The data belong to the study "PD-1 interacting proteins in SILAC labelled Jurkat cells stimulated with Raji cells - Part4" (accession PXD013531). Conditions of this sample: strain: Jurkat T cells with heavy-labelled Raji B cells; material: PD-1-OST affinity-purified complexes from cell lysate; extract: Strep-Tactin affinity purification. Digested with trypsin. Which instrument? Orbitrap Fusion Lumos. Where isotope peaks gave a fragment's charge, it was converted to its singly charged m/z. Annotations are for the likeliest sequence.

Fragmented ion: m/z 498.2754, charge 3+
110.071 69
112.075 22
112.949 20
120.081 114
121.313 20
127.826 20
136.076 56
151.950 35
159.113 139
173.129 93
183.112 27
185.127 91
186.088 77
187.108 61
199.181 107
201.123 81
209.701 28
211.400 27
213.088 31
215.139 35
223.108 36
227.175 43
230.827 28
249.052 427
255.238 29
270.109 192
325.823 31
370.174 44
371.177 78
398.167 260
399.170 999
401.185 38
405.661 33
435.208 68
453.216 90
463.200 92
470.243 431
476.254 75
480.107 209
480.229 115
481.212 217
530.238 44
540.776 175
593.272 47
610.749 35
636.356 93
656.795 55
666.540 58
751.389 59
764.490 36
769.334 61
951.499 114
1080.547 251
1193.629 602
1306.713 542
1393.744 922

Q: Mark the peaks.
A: 1393.744 (y11); 1193.629 (y9); 1306.713 (y10); 1080.547 (y8); 540.776 (y8^2); 159.113 (a2); 951.499 (y7); 199.181 (int. IL-CO); 636.356 (y4); 173.129 (int. SI-CO); 185.127 (y1); 201.123 (int. SI); 476.254 (y7^2); 187.108 (b2); 751.389 (y5); 227.175 (int. IL); 183.112 (int. SI-H2O)

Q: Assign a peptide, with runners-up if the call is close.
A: VSILESLDK(+8.01)WER(+10.01)
Confidence in the match: 0.99
Lower-ranked matches: none